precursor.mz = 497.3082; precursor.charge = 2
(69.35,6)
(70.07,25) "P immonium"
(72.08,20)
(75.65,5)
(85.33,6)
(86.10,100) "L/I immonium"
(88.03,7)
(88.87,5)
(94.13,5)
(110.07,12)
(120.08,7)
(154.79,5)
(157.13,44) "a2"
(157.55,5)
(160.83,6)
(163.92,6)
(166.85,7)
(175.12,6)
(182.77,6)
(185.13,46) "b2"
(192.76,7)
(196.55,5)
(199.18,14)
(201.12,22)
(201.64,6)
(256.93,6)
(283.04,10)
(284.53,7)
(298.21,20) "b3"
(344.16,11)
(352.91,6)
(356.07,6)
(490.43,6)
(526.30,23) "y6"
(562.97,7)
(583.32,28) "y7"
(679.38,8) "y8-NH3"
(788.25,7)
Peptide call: AILLGPPGAGK (90%)
Mods: none; Elemental formula: C46H80N12O12; Calculated monoisotopic mass: 992.6019 Da; Precursor error: -0.0 ppm; Bond coverage: 4 of 10; Protein: Adenylate kinase 2, mitochondrial (AK2, A0A671XBJ9); Precursor neutral mass: 992.602 Da

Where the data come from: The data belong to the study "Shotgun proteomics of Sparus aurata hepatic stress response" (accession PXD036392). The biological material was derived from Sparus aurata. Sample conditions: material: liver; trial: overcrowding; time: 54 days. The digest was prepared with trypsin. The experiment used Q Exactive as its mass spectrometer.